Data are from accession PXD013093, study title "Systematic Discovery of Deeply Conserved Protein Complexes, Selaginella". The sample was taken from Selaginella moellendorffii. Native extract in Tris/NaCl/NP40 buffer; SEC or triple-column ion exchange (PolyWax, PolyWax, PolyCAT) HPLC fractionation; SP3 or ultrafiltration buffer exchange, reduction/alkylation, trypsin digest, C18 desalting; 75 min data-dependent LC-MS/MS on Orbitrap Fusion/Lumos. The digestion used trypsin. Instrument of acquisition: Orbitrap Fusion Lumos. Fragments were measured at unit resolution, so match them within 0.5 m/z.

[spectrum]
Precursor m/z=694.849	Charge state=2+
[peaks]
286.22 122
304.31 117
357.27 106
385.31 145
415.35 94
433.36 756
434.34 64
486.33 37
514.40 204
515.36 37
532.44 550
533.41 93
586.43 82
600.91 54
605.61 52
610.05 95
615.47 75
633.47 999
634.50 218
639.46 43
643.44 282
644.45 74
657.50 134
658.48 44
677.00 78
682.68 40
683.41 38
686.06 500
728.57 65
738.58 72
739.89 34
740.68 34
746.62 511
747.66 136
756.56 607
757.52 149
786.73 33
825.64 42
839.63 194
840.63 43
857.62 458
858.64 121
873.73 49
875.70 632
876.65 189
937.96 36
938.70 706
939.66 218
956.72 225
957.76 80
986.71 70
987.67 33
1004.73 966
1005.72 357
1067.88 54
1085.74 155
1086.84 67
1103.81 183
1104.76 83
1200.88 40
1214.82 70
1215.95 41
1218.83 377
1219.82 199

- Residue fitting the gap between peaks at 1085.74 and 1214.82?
  They sit 129.08 apart, and that matches glutamate (E) (residue mass 129.04).

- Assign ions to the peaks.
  [(304.31, "y2 +ER"), (433.36, "y3 +E"), (532.44, "y4 +V"), (633.47, "y5 +T"), (746.62, "y6 +L"), (875.70, "y7 +E"), (1004.73, "y8 +E"), (1103.81, "y9 +V"), (1218.83, "y10 +D"), (610.05, "y10 2+"), (286.22, "b3 +AVD"), (385.31, "b4 +V"), (514.40, "b5 +E"), (643.44, "b6 +E"), (756.56, "b7 +L"), (857.62, "b8 +T"), (956.72, "b9 +V"), (1085.74, "b10 +E"), (1214.82, "b11 +E"), (415.35, "y3-H2O"), (986.71, "y8-H2O"), (1200.88, "y10-H2O"), (738.58, "b7-H2O"), (839.63, "b8-H2O"), (938.70, "b9-H2O"), (686.06, "p-H2O 2+"), (434.34, "y3 iso1"), (533.41, "y4 iso1"), (634.50, "y5 iso1"), (644.45, "b6 iso1"), (747.66, "y6 iso1"), (757.52, "b7 iso1"), (840.63, "b8-H2O iso1"), (876.65, "y7 iso1"), (939.66, "b9-H2O iso1"), (957.76, "b9 iso1"), (1005.72, "y8 iso1"), (1086.84, "b10 iso1"), (1104.76, "y9 iso1"), (1215.95, "b11 iso1"), (1219.82, "y10 iso1")]

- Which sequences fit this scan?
  AVDVEELTVEER
Estimated confidence: 0.99

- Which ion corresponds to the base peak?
  At m/z 633.47: y5, corresponding to the last 5 residues (TVEER), charge 1+.

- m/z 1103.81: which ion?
  Identity of m/z 1103.81: y9 - the last 9 residues (VEELTVEER), charge 1+.

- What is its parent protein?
  14-3-3 domain-containing protein (SELMODRAFT_184464, D8R448), residues 34 to 45.

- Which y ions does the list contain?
  y2, y3, y4, y5, y6, y7, y8, y9 and y10.